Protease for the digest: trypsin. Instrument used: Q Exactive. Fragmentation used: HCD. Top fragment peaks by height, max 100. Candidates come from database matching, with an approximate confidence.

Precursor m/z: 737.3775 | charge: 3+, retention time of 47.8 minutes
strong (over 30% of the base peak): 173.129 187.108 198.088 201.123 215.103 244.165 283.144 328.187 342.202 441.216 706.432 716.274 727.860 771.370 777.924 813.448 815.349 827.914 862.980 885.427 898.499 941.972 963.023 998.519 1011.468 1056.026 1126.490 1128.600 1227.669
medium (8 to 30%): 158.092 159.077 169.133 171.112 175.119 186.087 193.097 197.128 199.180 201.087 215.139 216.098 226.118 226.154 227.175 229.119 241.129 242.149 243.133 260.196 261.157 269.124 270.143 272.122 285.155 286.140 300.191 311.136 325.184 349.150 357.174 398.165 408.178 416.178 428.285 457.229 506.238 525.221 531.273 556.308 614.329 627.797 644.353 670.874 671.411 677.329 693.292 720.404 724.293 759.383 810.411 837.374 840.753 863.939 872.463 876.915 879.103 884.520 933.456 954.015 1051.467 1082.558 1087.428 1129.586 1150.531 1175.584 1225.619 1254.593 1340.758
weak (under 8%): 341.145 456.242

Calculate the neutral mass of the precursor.
Neutral mass: 2209.111 Da; formula: (m/z − 1.00728) × 3.

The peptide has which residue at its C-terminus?
The residue is arginine (R).

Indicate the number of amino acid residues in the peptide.
19 residues in total.

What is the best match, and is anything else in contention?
{"VDILDISTVKDPVVC[Carbamidomethyl]DHER": "99%"}

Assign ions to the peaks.
175.119 y1, 441.216 y3, 716.274 y5, 815.349 y6, 408.178 y6++, 1011.468 y8, 506.238 y8++, 1126.490 y9, 1254.593 y10, 627.797 y10++, 677.329 y11++, 727.860 y12++, 771.370 y13++, 827.914 y14++, 885.427 y15++, 941.972 y16++, 998.519 y17++, 1056.026 y18++, 215.103 b2, 328.187 b3, 158.092 y1-NH3, 876.915 y15-NH3++, 933.456 y16-NH3++, 187.108 a2, 300.191 a3, 342.202 internal DIL, 457.229 internal DILD

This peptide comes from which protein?
Lipase domain-containing protein (PSYICH_LOCUS2589, A0A9P0G961), residues 253 to 271.

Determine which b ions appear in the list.
b2 and b3.

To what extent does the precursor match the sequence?
+2.6 ppm, based on a calculated m/z of 737.3756.